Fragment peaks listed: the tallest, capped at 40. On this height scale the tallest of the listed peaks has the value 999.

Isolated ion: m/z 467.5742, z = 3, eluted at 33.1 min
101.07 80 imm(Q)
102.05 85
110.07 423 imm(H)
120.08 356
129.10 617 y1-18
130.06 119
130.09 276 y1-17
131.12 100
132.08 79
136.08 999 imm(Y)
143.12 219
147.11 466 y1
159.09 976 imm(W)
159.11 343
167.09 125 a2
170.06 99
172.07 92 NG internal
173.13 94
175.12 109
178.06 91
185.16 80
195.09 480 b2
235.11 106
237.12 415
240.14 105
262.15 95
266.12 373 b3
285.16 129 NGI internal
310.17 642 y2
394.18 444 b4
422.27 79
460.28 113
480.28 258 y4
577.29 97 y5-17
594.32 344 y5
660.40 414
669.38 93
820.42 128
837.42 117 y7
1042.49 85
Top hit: GHAQLGGWNGIYK
Assignment confidence: 0.99
Competing matches: none in contention
Elemental formula: C64H93N19O17
Precursor mass error: +0.8 ppm
Backbone bonds with an ion: 8 of 12
Protein: Arylsulfatase F (ARSF, P54793)
Organism: Homo sapiens
Order not fixed by the main ion series: G1-H2, L5-G6, G7-W8, G10-I11

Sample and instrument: Organism: Homo sapiens. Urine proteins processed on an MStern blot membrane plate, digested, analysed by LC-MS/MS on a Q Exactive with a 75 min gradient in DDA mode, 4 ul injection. Experimental condition: material: urine; method: MStern blot, Q Exactive, 75 min gradient, DDA. The enzyme used for digestion was trypsin. The method of fragmentation was HCD.